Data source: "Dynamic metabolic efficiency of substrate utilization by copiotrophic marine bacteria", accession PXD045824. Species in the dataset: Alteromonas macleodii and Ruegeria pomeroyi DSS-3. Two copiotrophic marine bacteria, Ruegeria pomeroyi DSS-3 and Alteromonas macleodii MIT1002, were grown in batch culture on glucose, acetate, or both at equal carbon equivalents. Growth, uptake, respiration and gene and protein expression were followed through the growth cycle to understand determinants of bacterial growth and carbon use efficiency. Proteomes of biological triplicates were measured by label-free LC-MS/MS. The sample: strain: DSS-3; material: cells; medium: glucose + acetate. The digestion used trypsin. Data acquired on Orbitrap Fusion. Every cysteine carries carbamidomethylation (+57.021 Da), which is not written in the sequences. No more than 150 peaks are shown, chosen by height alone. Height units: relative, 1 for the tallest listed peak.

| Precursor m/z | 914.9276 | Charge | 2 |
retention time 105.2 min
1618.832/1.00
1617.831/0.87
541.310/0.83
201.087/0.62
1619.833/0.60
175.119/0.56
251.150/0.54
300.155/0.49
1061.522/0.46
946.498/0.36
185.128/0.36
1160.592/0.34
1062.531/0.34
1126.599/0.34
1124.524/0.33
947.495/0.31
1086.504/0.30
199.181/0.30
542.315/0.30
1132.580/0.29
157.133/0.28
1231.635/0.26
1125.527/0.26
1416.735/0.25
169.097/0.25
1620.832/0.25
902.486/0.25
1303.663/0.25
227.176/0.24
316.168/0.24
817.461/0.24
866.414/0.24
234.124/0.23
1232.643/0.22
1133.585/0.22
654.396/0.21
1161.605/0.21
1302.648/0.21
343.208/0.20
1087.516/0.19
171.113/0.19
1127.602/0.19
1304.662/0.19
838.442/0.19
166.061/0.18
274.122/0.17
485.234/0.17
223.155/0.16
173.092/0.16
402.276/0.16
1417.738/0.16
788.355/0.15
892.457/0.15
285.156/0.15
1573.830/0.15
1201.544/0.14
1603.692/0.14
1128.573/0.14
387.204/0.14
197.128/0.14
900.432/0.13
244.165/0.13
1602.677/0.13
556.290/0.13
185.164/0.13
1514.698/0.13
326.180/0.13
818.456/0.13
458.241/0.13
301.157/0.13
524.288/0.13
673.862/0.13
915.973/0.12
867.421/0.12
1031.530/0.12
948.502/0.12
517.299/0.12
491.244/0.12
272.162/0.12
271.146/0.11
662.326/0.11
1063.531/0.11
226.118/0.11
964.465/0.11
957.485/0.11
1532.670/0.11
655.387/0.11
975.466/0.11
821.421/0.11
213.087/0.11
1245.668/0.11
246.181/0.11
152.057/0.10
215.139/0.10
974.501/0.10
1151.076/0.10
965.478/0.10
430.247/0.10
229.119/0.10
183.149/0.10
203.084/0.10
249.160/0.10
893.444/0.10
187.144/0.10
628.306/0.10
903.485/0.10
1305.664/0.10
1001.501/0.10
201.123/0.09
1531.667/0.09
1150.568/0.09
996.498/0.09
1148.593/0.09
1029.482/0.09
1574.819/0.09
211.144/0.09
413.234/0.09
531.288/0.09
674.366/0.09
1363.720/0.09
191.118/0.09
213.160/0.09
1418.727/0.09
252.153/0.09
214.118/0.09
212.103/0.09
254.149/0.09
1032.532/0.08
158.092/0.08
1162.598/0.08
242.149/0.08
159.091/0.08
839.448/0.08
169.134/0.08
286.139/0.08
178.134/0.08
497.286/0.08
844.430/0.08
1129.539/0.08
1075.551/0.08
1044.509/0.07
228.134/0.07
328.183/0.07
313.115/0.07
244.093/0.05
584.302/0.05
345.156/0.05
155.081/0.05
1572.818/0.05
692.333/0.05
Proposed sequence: ILADNTDGYGFMENLR 90%
Formula: C79H121N21O27S
Theoretical neutral mass: 1827.8461 Da
Error: -3.0 ppm
Explained intensity: 12%
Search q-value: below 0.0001
Species: Ruegeria pomeroyi
Precursor neutral mass: 1827.841 Da
Stretches of unproven order: N5-T6, G10-F11, E13-L15
Assignments:
158.092 y1-NH3
175.119 y1
199.181 a2
227.176 b2
413.234 b4
531.288 y4
662.326 y5
866.414 y7
867.421 y7 13C
1029.482 y8
1086.504 y9
1087.516 y9 13C
1201.544 y10
1531.667 y13
1532.670 y13 13C
1602.677 y14
1603.692 y14 13C